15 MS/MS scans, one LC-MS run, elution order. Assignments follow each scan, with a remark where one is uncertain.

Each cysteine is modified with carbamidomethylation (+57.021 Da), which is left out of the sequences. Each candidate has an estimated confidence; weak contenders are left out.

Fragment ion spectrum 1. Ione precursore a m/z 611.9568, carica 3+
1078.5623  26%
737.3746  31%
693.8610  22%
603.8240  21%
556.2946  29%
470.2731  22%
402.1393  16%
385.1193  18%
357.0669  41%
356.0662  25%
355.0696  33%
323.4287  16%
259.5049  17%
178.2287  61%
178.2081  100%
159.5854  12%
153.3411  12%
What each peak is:
693.86 y10++
737.37 y11++ +S
Ranked matches:
#1 EACSNENVHKEFK[GG]K: 0.25
#2 EACSNENVHKEFKK[GG]: 0.20
#3 EACSNENVHK[GG]EFKK: 0.15
Precursor neutral mass: 1832.849 Da

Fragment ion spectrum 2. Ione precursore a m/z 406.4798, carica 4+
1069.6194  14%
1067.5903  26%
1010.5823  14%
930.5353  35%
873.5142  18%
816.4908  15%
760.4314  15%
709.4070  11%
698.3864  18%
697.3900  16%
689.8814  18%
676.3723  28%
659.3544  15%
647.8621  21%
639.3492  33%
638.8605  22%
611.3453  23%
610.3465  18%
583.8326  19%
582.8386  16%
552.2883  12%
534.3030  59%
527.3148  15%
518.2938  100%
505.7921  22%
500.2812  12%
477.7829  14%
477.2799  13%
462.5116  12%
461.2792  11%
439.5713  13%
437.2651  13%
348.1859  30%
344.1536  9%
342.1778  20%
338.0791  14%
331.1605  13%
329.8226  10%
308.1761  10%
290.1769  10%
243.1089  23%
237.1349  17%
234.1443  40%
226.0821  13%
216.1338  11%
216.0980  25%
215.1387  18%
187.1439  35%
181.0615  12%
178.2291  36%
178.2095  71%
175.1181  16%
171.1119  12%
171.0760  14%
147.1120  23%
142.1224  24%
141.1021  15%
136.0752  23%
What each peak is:
147.11 y1+ +K
234.14 y2+ +S
348.19 y3+ +N
461.28 y4+ +L
518.29 y5+ +G
760.43 y6+ +K[GG]
873.51 y7+ +L
437.27 y7++
930.54 y8+ +G
1067.59 y9+ +H
534.30 y9++
583.83 y10++ +V
647.86 y11++ +Q
215.14 b2+ +IT
216.13 y2-H2O+
331.16 y3-NH3+
500.28 y5-H2O+
638.86 y11-H2O++
639.35 y11-NH3++
187.14 a2+
171.11 internal GL
216.10 internal TN
237.13 internal VH
243.11 internal NQ
342.18 internal NQV
344.15 internal TNQ
Ranked matches:
#1 ITNQVHGLK[GG]GLNSK: 0.99
Precursor neutral mass: 1621.890 Da; Residues whose order the peaks leave open: I1-T2

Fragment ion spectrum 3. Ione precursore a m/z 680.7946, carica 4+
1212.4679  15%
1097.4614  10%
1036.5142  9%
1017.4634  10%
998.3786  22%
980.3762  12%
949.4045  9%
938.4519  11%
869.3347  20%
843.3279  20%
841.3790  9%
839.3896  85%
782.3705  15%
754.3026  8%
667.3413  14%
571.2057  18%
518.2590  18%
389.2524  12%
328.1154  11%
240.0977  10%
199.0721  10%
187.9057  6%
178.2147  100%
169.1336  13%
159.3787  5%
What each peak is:
389.25 y2+ +K[GG]K
667.34 y4+ +DY
782.37 y5+ +D
839.39 y6+ +G
938.45 y7+ +V
518.26 y8++ +P
843.33 b15++
199.07 b2-H2O+
328.12 b3-H2O+
571.21 b5-H2O+
Ranked matches:
#1 ESEQDVEDSQNHTGEPVGDDYK[GG]K: 0.85
Precursor neutral mass: 2719.149 Da; Residues whose order the peaks leave open: E1-E15, D20-Y21, K22-K23

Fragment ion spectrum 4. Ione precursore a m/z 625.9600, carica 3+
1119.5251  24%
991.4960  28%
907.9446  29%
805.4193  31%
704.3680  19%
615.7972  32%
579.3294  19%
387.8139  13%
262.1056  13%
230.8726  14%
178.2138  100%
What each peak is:
704.37 y5+
805.42 y6+ +T
991.50 y8+ +GE
1119.53 y9+ +Q
615.80 y10-NH3++
Ranked matches:
#1 [Gln->pyro-Glu]-QDTTSIQQGETASK[GG]ER: 0.90
Precursor neutral mass: 1874.858 Da; Residues whose order the peaks leave open: Q1-Q7, G9-E10, A12-R16

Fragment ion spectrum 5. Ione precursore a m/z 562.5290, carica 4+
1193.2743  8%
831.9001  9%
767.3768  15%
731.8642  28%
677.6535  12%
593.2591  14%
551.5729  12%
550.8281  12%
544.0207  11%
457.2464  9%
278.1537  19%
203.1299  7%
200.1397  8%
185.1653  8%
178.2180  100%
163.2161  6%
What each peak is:
278.15 y2+ +MK
593.26 y5+ +DAE
731.86 y11++
767.38 y12++ +A
831.90 y13++ +E
200.14 b2+ +AK
457.25 b4+ +QE
Ranked matches:
#1 AKQEQEAK[GG]QKLEEDAEMK: 0.70
#2 AKQEQEAKQK[GG]LEEDAEMK: 0.20
Precursor neutral mass: 2246.087 Da

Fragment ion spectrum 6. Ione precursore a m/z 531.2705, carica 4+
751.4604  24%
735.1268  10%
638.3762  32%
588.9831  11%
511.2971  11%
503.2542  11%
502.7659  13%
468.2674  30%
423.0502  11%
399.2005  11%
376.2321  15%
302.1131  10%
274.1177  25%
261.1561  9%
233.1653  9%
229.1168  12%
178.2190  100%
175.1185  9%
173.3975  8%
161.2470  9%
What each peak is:
175.12 y1+ +R
468.27 y4+ +GHV
638.38 y6+ +GL
751.46 y7+ +L
376.23 y7++
302.11 b2+ +DW
274.12 a2+
Ranked matches:
#1 DWK[GG]NQDHYAVLGLGHVR: 0.90
Precursor neutral mass: 2121.053 Da; Residues whose order the peaks leave open: D1-W2, K3-V10, G12-L13, G14-V16

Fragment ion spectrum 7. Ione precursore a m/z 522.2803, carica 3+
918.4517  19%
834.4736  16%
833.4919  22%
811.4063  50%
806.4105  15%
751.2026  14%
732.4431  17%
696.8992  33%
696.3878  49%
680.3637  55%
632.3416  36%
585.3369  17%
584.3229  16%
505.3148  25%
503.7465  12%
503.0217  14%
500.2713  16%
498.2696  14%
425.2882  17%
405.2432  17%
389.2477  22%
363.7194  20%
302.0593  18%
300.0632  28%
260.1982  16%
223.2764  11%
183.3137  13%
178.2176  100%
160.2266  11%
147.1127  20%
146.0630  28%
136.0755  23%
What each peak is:
147.11 y1+ +K
260.20 y2+ +L
680.36 y5+ +YQE
811.41 y6+ +M
632.34 y9++ +PK[GG]L
696.39 y10++ +K
500.27 y4-NH3+
146.06 a1+
584.32 internal PK[GG]LM
136.08 immonium Y
Ranked matches:
#1 [Acetyl]-MKPK[GG]LMYQELK: 0.85
#2 [Acetyl]-MK[GG]PKLMYQELK: 0.15
Precursor neutral mass: 1563.819 Da; Residues whose order the peaks leave open: P3-L5, Y7-E9

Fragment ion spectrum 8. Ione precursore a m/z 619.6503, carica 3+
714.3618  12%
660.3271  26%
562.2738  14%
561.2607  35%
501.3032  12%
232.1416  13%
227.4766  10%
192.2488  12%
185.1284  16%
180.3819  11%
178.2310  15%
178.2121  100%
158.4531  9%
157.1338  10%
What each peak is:
232.14 y2+ +GR
561.26 y5+ +AEE
660.33 y6+ +V
185.13 b2+ +LA
157.13 a2+
Ranked matches:
#1 LAAEK[GG]EALEQVAEEGR: 0.90
Precursor neutral mass: 1855.929 Da; Residues whose order the peaks leave open: L1-A2, A3-Q10, A12-E14, G15-R16

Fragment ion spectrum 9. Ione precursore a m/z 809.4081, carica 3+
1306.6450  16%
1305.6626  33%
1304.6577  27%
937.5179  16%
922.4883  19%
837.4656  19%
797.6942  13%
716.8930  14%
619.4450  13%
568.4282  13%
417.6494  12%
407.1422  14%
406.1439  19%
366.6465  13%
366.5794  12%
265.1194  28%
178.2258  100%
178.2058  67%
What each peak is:
922.49 y6+
1304.66 y10+
716.89 y11++ +K
837.47 y13++ +QL
937.52 y15++ +SL
406.14 b3-H2O+
265.12 a2+
1305.66 y10+ M+1
Ranked matches:
#1 EYMESLQLKPGEVIYKCPK[GG]: 0.50
#2 EYMESLQLKPGEVIYK[GG]CPK: 0.40
Precursor neutral mass: 2425.202 Da

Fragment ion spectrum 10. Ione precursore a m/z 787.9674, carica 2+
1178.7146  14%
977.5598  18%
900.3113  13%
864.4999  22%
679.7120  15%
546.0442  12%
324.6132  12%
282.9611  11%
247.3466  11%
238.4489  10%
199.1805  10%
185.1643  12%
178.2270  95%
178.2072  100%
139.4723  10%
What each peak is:
864.50 y6+
977.56 y7+ +I
185.16 a2+
Ranked matches:
#1 LVGQSIIAYLQK[GG]K: 0.50
#2 LVGQSIIAYLQKK[GG]: 0.05
Precursor neutral mass: 1573.920 Da

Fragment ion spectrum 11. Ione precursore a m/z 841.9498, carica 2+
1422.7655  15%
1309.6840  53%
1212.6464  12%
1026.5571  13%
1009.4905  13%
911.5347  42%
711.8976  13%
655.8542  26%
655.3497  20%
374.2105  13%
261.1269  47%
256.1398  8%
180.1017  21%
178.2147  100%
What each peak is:
911.53 y8+
1026.56 y9+ +D
1212.65 y10+ +W
1309.68 y11+ +P
655.35 y11++
1422.77 y12+ +L
711.90 y12++
261.13 b2+ +IM[Oxidation]
374.21 b3+ +L
1009.49 b9-H2O+
655.85 y11++ M+1
Ranked matches:
#1 IM[Oxidation]LPWDPTGK[GG]IGPK: 0.80
#2 IM[Oxidation]LPWDPTGKIGPK[GG]: 0.05
Precursor neutral mass: 1681.885 Da

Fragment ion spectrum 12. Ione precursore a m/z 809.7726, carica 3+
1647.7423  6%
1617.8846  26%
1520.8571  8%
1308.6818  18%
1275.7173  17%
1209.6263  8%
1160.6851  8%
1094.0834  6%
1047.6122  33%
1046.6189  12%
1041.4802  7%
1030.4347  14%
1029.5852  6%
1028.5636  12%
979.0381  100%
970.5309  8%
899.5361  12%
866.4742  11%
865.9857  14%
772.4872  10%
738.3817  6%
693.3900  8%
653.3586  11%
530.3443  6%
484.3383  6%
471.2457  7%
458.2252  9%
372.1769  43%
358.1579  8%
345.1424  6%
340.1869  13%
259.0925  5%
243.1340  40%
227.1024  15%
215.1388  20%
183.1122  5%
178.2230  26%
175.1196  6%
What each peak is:
738.38 y5+
1308.68 y10+
1617.88 y13+ +PLV
865.99 y14++ +L
979.04 y16++ +PE
1028.56 y17++ +V
243.13 b2+ +IE
372.18 b3+ +E
471.25 b4+ +V
970.53 y16-NH3++
215.14 a2+
227.10 internal PE
259.09 internal EE
340.19 internal PEL
Ranked matches:
#1 IEEVPELPLVVEDKVEGYK[GG]K: 0.85
Precursor neutral mass: 2426.296 Da; Residues whose order the peaks leave open: I1-E2, P5-E6, P8-V10, V11-V15, E16-K20

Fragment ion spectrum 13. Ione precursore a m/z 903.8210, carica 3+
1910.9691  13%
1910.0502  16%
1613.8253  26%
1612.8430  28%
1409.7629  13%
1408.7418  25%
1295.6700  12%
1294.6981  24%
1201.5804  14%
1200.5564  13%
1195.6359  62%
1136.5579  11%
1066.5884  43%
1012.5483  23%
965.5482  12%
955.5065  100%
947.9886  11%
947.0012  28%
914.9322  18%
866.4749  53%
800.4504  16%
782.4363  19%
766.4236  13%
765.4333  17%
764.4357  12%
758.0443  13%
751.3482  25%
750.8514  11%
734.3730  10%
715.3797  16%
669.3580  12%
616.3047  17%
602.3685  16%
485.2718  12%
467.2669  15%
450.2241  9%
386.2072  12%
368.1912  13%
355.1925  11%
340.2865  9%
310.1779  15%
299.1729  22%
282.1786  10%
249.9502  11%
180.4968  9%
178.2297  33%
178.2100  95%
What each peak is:
602.37 y4+
765.43 y5+ +Y
866.47 y6+ +T
965.55 y7+ +V
1066.59 y8+ +T
1195.64 y9+ +E
1294.70 y10+ +V
1408.74 y11+ +N
1612.84 y13+ +GF
955.51 y16++ +PTV
299.17 b3+ +LGQ
386.21 b4+ +S
485.27 b5+ +V
800.45 b8+ +TTI
947.00 y16-NH3++
368.19 b4-H2O+
467.27 b5-H2O+
669.36 b7-H2O+
782.44 b8-H2O+
Ranked matches:
#1 LGQSVTTIPTVGFNVETVTYK[GG]NVK: 0.99
Precursor neutral mass: 2708.441 Da; Residues whose order the peaks leave open: L1-Q3, T6-I8, P9-V11, G12-F13, K21-K24

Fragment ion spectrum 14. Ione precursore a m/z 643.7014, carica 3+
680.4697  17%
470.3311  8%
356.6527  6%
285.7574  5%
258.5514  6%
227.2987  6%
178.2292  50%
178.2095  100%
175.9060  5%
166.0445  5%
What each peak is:
470.33 y4+
680.47 y6+ +PL
Ranked matches:
#1 K[GG]FMDASALTGIPLPLIK: 0.60
Precursor neutral mass: 1928.082 Da

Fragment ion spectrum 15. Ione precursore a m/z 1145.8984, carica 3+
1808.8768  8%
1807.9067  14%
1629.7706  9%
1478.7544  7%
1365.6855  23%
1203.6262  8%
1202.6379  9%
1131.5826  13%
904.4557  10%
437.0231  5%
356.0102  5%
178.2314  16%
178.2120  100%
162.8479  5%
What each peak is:
1131.58 y10+
1202.64 y11+ +A
1365.69 y12+ +Y
1478.75 y13+ +L
1629.77 b14+
Ranked matches:
#1 ECVGK[GG]TVTLQGNLDPCALYASEEEIGQLVK: 0.60
Precursor neutral mass: 3434.673 Da

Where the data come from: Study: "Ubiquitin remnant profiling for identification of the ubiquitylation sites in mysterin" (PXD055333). The sample was sourced from Homo sapiens. The study maps ubiquitylation sites in the ubiquitin ligase mysterin by ubiquitin remnant (K-ε-GG) profiling. HEK293T cells transiently expressed FLAG-tagged wild-type mysterin or its RING finger, RZ finger, ATPase, or combined mutants, or an empty mock control, each in duplicate. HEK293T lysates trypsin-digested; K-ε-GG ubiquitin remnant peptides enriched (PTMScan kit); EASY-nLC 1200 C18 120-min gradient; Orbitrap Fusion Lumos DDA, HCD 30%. Sample conditions: strain: HEK293T; material: cells; extract: K-ε-GG ubiquitin remnant peptide enrichment. Proteolysis was carried out with trypsin. The instrument in this experiment was Orbitrap Fusion Lumos; ions were fragmented by HCD.